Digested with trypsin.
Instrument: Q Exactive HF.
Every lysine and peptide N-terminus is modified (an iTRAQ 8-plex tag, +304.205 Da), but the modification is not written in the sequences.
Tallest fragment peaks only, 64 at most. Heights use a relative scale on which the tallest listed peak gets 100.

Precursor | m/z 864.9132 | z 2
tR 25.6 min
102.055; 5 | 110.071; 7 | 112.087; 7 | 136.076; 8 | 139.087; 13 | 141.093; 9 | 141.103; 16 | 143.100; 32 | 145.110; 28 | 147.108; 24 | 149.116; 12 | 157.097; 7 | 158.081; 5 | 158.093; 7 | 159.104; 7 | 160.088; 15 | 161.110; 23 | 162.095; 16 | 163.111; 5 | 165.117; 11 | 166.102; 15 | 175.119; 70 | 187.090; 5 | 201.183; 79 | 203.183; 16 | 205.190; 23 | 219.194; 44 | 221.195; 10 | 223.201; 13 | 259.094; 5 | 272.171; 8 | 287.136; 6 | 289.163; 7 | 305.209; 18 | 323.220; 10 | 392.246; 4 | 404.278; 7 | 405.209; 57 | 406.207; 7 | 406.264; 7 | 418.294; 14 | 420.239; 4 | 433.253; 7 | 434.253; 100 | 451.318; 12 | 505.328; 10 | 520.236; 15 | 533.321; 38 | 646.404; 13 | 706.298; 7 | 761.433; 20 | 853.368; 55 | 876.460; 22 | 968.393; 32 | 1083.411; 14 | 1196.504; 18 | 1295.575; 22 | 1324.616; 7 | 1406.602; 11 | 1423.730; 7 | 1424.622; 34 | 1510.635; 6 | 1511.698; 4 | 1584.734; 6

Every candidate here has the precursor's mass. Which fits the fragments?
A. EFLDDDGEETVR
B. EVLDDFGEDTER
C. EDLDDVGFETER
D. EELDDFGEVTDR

B
b and y ions matched: 3 for A, 15 for B, 5 for C and 3 for D.

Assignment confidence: high
Assignments:
102.06	E immonium
112.09	R-NH3 immonium
158.09	y(1)-NH3
175.12	y(1)
287.14	y(2)-NH3
305.21	tag ion
405.21	y(3)
406.26	a(1)
434.25	b(1)
505.33	a(2)
520.24	y(4)
533.32	b(2)
646.40	b(3)
706.30	y(6)
761.43	b(4)
853.37	y(7)
876.46	b(5)
968.39	y(8)
1083.41	y(9)
1196.50	y(10)
1295.58	y(11)
1324.62	b(9)